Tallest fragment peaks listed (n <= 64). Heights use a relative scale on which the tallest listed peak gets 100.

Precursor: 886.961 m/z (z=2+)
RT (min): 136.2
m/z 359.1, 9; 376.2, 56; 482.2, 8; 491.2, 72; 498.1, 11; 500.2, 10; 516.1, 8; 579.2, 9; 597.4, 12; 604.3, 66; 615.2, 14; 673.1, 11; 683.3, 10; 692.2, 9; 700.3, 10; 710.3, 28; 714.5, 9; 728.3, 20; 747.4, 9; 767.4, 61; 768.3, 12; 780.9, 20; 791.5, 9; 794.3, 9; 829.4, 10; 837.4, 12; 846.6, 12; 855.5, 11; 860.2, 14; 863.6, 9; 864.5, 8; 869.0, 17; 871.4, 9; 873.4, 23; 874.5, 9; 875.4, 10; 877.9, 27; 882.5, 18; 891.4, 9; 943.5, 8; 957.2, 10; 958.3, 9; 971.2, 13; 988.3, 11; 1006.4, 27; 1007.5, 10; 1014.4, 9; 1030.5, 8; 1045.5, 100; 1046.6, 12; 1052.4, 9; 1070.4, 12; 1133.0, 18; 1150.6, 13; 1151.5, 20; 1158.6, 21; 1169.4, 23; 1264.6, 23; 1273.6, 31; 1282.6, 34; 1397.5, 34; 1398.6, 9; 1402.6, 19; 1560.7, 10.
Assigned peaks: 376.2 is y_1; 491.2 is y_2; 604.3 is y_3; 767.4 is y_4; 882.5 is y_5; 1045.5 is y_6; 1158.6 is y_7; 1273.6 is y_8; 1402.6 is y_9; 1560.7 is y_11; 780.9 is y_11²⁺; 837.4 is y_12²⁺; 500.2 is b_5; 615.2 is b_6; 728.3 is b_7; 891.4 is b_8; 1006.4 is b_9; 1169.4 is b_10; 1282.6 is b_11; 1397.5 is b_12; 482.2 is b_5-H2O; 710.3 is b_7-H2O; 873.4 is b_8-H2O; 988.3 is b_9-H2O; 1151.5 is b_10-H2O; 1264.6 is b_11-H2O; 700.3 is a_7; 877.9 is precursor-H2O²⁺; 768.3 is y_4 13C; 874.5 is b_8-H2O 13C; 1007.5 is b_9 13C; 1046.6 is y_6 13C; 1398.6 is b_12 13C
Call: VLGTEDLYDYIDK[TMT6plex]
How sure: 0.99
Modified residues: a TMT 6/10/11-plex tag on K13; Formula: C78[13C]4H126N15[15N]O27; Theoretical neutral mass: 1771.9083 Da; Matched intensity: 73%; Cleavages seen: 11 of 12; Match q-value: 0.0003; Taxon: Homo sapiens; Measured neutral mass: 1771.907 Da; Residues whose order the peaks leave open: G3-T4

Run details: The sample under study is from Homo sapiens. Peptides were produced with trypsin as the protease. How were the spectra acquired? On Orbitrap Fusion, using CID. Fragments were measured at unit resolution, so match them within 0.5 m/z.